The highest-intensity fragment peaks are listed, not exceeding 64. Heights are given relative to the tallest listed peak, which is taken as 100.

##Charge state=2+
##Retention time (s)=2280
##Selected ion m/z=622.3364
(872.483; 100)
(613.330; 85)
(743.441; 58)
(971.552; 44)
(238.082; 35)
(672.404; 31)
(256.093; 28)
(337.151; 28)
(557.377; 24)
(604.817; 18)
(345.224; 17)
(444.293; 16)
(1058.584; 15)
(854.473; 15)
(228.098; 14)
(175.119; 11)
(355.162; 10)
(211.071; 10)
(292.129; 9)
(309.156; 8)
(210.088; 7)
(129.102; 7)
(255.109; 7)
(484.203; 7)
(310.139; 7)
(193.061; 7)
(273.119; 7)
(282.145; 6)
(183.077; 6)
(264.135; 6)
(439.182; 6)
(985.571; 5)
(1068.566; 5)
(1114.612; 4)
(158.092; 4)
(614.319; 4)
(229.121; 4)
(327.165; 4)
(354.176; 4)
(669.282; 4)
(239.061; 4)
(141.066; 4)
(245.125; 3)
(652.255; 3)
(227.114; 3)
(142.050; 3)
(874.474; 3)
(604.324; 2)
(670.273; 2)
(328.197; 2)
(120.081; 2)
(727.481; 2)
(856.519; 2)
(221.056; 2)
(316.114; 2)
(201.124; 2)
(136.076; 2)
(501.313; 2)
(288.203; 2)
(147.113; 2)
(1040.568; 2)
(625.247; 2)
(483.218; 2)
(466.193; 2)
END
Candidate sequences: {"[Carbamidomethyl]-QSVEADIVGLR": 0.70}
Assigned peaks:
872.483  y8
613.330  prec-H2O²⁺
743.441  y7
971.552  y9
672.404  y6
256.093  b2-NH3
557.377  y5
345.224  y3
444.293  y4
1058.584  y10
854.473  y8-H2O
175.119  y1
355.162  b3-NH3
255.109  b2-H2O
484.203  b4-NH3
273.119  b2
158.092  a1
354.176  b3-H2O
669.282  b6-H2O
245.125  a2
670.273  b6-NH3
328.197  y3-NH3
316.114  EAD internal
288.203  y2
1040.568  y10-H2O
483.218  b4-H2O

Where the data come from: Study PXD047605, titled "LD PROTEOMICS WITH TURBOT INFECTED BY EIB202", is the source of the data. The specimen is from Scophthalmus maximus. Conditions of this sample: material: liver lipid droplets; time: 48 hours post-injection; treatment: PBS injection (control). Protease: trypsin. MS/MS on Q Exactive HF, fragmentation by HCD.